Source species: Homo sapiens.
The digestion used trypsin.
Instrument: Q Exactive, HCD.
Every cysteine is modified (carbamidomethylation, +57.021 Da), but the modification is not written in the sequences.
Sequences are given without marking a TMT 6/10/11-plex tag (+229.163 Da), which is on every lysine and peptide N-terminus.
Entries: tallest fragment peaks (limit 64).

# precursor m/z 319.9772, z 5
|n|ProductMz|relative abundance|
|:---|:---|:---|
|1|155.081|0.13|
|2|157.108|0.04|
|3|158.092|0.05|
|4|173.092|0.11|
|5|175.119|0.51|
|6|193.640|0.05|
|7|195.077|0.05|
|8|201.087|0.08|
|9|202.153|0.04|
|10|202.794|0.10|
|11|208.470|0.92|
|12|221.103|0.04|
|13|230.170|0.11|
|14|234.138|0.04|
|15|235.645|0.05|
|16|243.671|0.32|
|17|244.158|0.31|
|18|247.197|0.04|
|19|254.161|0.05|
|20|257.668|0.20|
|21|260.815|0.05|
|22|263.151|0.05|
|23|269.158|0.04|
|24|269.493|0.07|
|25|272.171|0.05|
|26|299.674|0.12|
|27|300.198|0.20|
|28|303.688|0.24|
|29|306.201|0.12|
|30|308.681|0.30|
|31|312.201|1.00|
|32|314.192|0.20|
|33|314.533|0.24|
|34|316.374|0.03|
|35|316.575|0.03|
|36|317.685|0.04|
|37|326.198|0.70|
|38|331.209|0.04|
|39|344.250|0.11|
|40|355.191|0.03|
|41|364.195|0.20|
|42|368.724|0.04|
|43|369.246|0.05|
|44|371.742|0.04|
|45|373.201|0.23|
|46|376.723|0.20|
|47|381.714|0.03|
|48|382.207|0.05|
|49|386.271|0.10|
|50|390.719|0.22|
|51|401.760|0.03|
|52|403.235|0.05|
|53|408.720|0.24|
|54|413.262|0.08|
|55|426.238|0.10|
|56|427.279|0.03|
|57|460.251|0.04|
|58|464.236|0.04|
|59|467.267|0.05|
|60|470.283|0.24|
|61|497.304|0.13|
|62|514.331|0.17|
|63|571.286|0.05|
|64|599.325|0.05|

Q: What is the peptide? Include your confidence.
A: RQHEAEEGVRR (confidence 99%)

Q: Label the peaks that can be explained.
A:
- 157.108: y1-H2O
- 158.092: y1-NH3
- 173.092: internal-EA-CO
- 175.119: y1
- 193.640: b1²⁺
- 201.087: internal-EA
- 230.170: whole tag
- 235.645: y4-NH3²⁺
- 244.158: y4²⁺
- 257.668: b2²⁺
- 260.815: b4³⁺
- 299.674: y5-H2O²⁺
- 308.681: y5²⁺
- 314.192: y2-NH3
- 316.374: precursor-H2O⁵⁺
- 316.575: precursor-NH3⁵⁺
- 317.685: b3-NH3²⁺
- 326.198: b3²⁺
- 364.195: y6-H2O²⁺
- 373.201: y6²⁺
- 381.714: b4-H2O²⁺
- 382.207: b4-NH3²⁺
- 386.271: b1
- 390.719: b4²⁺
- 408.720: y7²⁺
- 413.262: y3-NH3
- 426.238: b5²⁺
- 464.236: y8-H2O²⁺
- 470.283: y4-NH3
- 497.304: b2-NH3
- 514.331: b2
- 599.325: y5-NH3

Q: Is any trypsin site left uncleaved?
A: 2, located after R1 and R10.

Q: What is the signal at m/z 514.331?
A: That's b2 at m/z 514.331, in other words the first 2 residues (RQ), charge 1+.

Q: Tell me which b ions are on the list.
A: b1, b2, b3, b4 and b5.